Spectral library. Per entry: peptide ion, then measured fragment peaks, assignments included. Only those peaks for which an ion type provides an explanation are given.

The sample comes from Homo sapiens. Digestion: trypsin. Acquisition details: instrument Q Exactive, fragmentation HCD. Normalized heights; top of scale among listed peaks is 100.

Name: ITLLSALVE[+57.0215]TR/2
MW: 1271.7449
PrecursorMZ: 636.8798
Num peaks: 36
158.092 2 y1-NH3
159.076 4 int SA
175.119 9 y1
187.144 26 a2
197.128 35 b2-H2O
199.180 12 int LL-CO
201.123 3 int LS
215.138 28 b2
227.175 6 int LL
254.149 3 int LSA-H2O
259.139 2 y2-NH3
272.160 5 int LSA
276.166 5 y2
286.139 2 int VE[+57.0215]
296.196 2 int LLS-H2O
310.212 47 b3-H2O
314.206 2 int LLS
328.222 10 b3
371.228 2 int SALV
385.244 3 int LLSA
399.222 2 int LVE[+57.0215]
445.204 3 y3-NH3
462.230 12 y3
544.270 2 y4-NH3
561.298 24 y4
581.366 3 b6-H2O
599.377 2 b6
674.382 27 y5
745.419 32 y6
814.442 3 y7-H2O
815.431 2 y7-NH3
832.451 100 y7
927.526 3 y8-H2O
945.535 43 y8
1058.618 26 y9
1159.667 8 y10
Match probability: 0.90